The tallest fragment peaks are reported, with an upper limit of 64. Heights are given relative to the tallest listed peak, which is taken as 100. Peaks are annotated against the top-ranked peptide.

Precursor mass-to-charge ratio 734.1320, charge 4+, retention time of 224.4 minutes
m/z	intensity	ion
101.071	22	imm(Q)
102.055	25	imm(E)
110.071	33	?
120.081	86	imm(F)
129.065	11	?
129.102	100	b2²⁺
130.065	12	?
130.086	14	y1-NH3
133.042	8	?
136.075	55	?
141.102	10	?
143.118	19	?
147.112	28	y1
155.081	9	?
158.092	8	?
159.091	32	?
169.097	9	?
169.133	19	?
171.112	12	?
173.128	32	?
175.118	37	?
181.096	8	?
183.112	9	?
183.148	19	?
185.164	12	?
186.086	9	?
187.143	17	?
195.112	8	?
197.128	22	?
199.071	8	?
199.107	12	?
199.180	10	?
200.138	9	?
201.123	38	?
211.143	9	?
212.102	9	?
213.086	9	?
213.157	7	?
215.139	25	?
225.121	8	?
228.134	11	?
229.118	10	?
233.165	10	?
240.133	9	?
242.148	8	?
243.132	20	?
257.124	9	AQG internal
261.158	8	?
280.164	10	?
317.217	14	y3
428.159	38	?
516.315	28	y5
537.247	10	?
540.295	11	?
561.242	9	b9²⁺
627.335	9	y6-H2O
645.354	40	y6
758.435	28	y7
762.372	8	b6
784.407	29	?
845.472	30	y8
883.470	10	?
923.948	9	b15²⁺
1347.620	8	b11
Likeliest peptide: KKQDFDEDDILKELEELSLEAQGIK [strong]
Modified residues: none | Calculated monoisotopic mass: 2932.4917 Da | Matched intensity: 39% | Taxon: Homo sapiens | Observed mass: 2932.499 Da | Residues the ladder does not order: Q3-D6, E7-D9, K12-E15, E16-L17, A21-Q22, G23-I24

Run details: Organism: Homo sapiens. Sample details: material: primary fibroblasts; treatment: untreated control; extract: cytoplasmic fraction; method: LC-MS/MS data-dependent, Q Exactive, label-free. Proteins were digested with trypsin. Fragmentation mode: HCD.